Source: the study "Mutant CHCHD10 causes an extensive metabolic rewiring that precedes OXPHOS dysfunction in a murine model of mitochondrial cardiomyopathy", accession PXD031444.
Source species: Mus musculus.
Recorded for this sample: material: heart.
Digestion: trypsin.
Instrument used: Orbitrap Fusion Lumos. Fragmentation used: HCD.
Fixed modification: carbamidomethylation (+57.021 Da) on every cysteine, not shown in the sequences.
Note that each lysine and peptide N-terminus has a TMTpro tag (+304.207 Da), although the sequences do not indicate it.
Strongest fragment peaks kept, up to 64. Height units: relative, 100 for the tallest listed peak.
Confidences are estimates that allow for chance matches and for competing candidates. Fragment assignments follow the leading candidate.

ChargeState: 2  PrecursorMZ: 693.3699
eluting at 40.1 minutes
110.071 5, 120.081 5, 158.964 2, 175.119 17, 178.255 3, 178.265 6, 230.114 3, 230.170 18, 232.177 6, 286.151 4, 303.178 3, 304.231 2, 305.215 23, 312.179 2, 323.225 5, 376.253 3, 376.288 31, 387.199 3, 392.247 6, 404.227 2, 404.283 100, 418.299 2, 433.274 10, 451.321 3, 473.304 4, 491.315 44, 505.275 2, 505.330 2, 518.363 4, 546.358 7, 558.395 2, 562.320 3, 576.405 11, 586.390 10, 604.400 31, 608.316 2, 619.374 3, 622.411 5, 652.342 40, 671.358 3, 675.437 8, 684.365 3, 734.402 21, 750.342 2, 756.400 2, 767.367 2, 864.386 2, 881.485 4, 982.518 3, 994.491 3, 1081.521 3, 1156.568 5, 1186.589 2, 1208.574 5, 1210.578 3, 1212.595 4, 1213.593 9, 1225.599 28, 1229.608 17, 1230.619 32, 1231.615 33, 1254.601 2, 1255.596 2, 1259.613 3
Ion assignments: {"175.119": "y1 +R", "303.178": "y2 +Q", "404.227": "y3 +T", "505.275": "y4 +T", "652.342": "y5 +F", "767.367": "y6 +D", "994.491": "y8 +LN", "392.247": "b1 +S", "505.330": "b2 +L", "619.374": "b3 +N", "734.402": "b4 +D", "982.518": "b6 +FT", "286.151": "y2-NH3", "387.199": "y3-NH3", "750.342": "y6-NH3", "864.386": "y7-NH3", "684.365": "p-H2O++", "120.081": "F immonium", "305.215": "whole tag"}
Candidate peptides: {"SLNDFTTQR": "99%"}
Mods: only the fixed ones
Chemical formula: C53[13C]7H97N15[15N]2O20
Theoretical neutral mass: 1384.7271 Da
Precursor mass error: -1.4 ppm
Share of listed intensity explained: 23%
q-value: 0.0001
Protein: Myosin-6 (Myh6, Q02566)